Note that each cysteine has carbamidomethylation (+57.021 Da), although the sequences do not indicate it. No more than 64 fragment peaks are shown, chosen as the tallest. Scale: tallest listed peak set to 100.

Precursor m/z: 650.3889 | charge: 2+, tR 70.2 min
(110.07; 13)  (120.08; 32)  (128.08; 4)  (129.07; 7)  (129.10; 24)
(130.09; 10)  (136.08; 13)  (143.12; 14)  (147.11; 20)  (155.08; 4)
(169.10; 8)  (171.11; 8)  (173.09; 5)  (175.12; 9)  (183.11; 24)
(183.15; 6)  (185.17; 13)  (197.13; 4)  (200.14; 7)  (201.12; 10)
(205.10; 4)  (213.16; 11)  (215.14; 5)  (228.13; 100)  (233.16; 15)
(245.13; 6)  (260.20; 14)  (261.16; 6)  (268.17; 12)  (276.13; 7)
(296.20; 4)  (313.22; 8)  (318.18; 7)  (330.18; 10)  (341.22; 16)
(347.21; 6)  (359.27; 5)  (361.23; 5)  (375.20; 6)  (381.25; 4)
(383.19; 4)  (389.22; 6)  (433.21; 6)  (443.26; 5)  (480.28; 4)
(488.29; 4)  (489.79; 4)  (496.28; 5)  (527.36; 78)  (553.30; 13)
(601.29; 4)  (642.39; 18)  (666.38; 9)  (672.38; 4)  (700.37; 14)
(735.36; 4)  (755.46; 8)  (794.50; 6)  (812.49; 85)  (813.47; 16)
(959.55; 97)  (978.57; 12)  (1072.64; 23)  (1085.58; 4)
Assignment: GAVLFGLDPAVIK [almost certain, 99%]
Elemental formula: C62H102N14O16 | Precursor error: +2.6 ppm | Bonds covered: 10 of 12 | Order not shown by the fragments: G1-A2, P9-A10
Fragment assignments:
mz,ion
228.13,b3+
959.55,y9+
812.49,y8+
527.36,y5+
120.08,immonium F
129.10,y1-H2O+
1072.64,y10+
147.11,y1+
642.39,y6+
341.22,b4+
233.16,int LF-CO
143.12,int AV-CO
260.20,y2+
185.17,int VL-CO
268.17,int PAV
213.16,int VL
130.09,y1-NH3+
169.10,int PA
171.11,int AV
313.22,a4+
755.46,y7+
318.18,int LFG
200.14,a3+
129.07,b2+
261.16,int LF
359.27,y3+
383.19,int GLDP
381.25,int PAVI
205.10,int FG
480.28,y9++
488.29,b5+

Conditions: Species listed for the study: Homo sapiens and Mus musculus. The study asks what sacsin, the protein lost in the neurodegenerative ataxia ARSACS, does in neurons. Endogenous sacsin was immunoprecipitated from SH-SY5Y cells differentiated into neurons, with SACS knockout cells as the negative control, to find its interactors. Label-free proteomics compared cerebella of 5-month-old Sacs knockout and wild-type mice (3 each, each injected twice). Sample details: strain: C57BL/6; material: cerebellum; genotype: Sacs knockout; extract: whole tissue lysate (8 M urea); method: Orbitrap Exploris 480. Cleavage enzyme: trypsin. Precursors were fragmented using HCD.